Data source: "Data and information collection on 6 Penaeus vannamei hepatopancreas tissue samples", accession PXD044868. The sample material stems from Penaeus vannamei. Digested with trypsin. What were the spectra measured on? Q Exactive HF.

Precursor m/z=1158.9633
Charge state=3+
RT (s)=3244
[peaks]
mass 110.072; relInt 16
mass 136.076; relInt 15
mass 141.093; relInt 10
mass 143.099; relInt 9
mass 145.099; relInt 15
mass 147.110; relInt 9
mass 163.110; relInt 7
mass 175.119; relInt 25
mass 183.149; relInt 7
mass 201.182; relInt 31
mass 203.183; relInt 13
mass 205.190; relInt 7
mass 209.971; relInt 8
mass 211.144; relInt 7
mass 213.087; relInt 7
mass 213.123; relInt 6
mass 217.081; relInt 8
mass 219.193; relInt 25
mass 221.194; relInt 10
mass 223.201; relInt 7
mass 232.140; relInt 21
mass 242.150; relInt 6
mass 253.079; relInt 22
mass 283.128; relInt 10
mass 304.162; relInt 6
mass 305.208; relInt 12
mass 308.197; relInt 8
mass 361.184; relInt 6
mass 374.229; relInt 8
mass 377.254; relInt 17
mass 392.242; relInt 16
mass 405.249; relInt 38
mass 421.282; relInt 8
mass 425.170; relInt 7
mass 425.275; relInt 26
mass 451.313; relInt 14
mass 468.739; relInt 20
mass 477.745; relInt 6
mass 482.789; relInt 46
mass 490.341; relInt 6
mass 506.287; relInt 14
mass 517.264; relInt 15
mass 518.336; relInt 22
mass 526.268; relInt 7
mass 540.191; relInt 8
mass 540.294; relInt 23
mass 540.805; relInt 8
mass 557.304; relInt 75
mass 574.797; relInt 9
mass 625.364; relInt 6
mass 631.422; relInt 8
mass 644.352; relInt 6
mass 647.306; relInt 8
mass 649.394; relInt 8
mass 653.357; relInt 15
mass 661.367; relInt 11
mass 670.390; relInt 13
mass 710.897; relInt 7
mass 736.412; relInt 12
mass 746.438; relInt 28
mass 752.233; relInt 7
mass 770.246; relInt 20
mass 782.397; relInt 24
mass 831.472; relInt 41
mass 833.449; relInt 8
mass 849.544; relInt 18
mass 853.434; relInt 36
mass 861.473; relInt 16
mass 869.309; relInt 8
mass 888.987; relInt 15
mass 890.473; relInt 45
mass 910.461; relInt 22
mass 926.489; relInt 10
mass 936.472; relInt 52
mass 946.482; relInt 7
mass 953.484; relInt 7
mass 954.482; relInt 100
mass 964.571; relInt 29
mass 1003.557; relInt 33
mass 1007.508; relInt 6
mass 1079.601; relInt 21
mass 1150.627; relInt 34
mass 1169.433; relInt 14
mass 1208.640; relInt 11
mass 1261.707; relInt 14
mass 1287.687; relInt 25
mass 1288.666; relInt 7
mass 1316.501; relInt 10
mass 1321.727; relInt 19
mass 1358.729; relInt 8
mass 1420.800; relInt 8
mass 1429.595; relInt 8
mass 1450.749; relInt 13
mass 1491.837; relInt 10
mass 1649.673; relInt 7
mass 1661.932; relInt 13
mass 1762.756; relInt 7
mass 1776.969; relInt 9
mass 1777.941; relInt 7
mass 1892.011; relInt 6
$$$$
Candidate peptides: {"[iTRAQ8plex]-SNFEATPPPILIDNGLAVLEN[Deamidated]DK[iTRAQ8plex]IER": 0.95, "[iTRAQ8plex]-SNFEATPPPILINDGLAVLEN[Deamidated]DK[iTRAQ8plex]IER": 0.05}
The order of two neighbouring residues is in doubt.
PTMs: an iTRAQ 8-plex tag on the N-terminus, deamidation on N21 and an iTRAQ 8-plex tag on K23; Formula: C141[13C]14H252N38[15N]2O49; Error: -5.4 ppm; Intensity explained: 42%; Organism: Penaeus vannamei; Measured neutral mass: 3473.868 Da; Residues whose order the peaks leave open: P7-I10, L11-N14, G15-L16, K23-I24
Explained peaks under the best match: 954.482 [b6], 936.472 [b6-H2O], 482.789 [y5++], 831.472 [y12++], 405.249 [int PPPI], 853.434 [b5], 964.571 [y5], 425.275 [y4++], 175.119 [y1], 782.397 [b4], 518.336 [int PPPIL], 1079.601 [y6], 1321.727 [y8], 849.544 [y4], 392.242 [b1], 653.357 [b3], 506.287 [b2], 1661.932 [y12], 1208.640 [y7], 661.367 [y8++], 1491.837 [y10], 926.489 [a6], 649.394 [int PPILID], 631.422 [int PPPILI], 308.197 [int PPI], 421.282 [int PPIL], 1420.800 [y9], 1358.729 [b10], 710.897 [y9++], 304.162 [y2], 242.150 [int GLA], 625.364 [a3]